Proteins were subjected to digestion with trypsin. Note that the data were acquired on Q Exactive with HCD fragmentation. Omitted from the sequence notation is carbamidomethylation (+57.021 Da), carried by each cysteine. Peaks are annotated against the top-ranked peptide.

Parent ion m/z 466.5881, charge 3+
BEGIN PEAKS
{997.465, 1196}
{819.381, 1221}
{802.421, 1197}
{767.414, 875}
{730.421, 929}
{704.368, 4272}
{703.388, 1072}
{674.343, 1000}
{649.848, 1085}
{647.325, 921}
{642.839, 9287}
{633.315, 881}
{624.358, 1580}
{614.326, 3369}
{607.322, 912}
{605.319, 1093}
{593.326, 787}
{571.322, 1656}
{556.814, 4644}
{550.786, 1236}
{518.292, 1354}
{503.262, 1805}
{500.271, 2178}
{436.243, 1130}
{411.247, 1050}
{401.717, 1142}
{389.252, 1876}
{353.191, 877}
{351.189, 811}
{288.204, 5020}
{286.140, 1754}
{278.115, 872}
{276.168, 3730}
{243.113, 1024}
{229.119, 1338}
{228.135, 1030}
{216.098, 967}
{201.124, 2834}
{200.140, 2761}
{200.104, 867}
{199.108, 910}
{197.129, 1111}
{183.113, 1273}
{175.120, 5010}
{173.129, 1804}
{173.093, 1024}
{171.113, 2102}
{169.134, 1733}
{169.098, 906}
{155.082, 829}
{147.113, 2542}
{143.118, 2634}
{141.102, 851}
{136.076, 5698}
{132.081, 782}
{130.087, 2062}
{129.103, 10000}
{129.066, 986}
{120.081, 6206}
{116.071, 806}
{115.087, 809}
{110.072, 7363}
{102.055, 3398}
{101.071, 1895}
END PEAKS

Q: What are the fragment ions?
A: 101.071 imm. Q, 102.055 imm. E, 143.118 a2, 171.113 b2, 175.120 y1, 286.140 b3, 288.204 y2, 436.243 y8 2+, 500.271 y9 2+, 556.814 y10 2+, 571.322 y5, 605.319 y11-H2O 2+, 642.839 y12 2+, 767.414 y7-NH3

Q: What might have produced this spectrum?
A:
  LGDLQSGRPGEIR, 99%